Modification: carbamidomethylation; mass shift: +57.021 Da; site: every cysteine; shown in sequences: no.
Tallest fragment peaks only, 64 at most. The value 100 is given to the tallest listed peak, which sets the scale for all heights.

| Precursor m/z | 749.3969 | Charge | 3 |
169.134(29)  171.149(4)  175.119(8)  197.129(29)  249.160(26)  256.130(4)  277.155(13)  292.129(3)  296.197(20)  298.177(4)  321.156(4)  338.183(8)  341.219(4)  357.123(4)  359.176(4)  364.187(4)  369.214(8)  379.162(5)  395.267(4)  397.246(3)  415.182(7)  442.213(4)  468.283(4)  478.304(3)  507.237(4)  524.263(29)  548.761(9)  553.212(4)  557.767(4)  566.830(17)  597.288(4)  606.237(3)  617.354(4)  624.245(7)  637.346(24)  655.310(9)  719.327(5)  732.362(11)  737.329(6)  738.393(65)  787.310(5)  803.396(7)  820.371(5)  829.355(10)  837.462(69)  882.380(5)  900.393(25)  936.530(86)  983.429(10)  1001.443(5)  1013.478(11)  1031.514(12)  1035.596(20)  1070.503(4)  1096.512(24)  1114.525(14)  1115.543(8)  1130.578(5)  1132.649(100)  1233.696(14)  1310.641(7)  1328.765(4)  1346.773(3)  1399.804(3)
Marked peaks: no assignments
Peptide call: not identified
Measured neutral mass: 2245.169 Da

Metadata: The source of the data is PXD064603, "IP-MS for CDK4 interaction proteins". The sample was sourced from Homo sapiens. Experimental condition: strain: HEK-293T; material: cells; genotype: Flag-CDK4 overexpression; treatment: anti-Flag immunoprecipitation; time: 48 h after transfection; extract: Flag M2-agarose pull-down, SDS-PAGE. The proteins had been digested by trypsin. Setup: Orbitrap Fusion Lumos, HCD.